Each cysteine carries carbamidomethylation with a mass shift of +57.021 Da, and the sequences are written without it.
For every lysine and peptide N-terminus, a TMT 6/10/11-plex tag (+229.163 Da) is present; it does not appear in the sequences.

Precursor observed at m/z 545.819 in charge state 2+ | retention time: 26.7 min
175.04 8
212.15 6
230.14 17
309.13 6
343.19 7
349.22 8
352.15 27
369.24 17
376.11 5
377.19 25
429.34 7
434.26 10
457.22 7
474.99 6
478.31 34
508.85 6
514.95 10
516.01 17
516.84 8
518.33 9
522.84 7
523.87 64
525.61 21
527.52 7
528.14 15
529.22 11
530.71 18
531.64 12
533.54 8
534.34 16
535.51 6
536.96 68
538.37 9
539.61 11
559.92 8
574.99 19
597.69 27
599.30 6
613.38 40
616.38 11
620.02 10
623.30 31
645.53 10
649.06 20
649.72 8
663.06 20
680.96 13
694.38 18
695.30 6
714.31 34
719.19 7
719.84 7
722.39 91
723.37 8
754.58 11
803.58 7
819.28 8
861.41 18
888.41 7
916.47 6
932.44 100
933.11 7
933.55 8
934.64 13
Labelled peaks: 175.04 [y1], 369.24 [y3], 613.38 [y5], 714.31 [y6], 377.19 [b1], 478.31 [b2], 722.39 [b4], 916.47 [b6], 352.15 [y3-NH3], 349.22 [a1], 694.38 [a4], 536.96 [precursor-H2O(2+)], 723.37 [b4 M+1]
Candidate peptides:
  FTPFPPR	almost certain
Intensity explained: 35% | Bonds covered: 4 of 6 | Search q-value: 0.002 | Source protein: tRNA-modifying protein YgfZ (ygfZ, Q8XD41) | Measured neutral mass: 1089.623 Da

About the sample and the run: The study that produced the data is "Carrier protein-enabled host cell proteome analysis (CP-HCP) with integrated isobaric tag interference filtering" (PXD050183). Sample from Escherichia coli. Recorded for this sample: strain: DH5-alpha; material: cell lysate digest; medium: LB broth. The peptides come from proteins digested with trypsin. Fragmentation: CID; instrument: Orbitrap Fusion. MS2 resolution: low (0.5 m/z tolerance).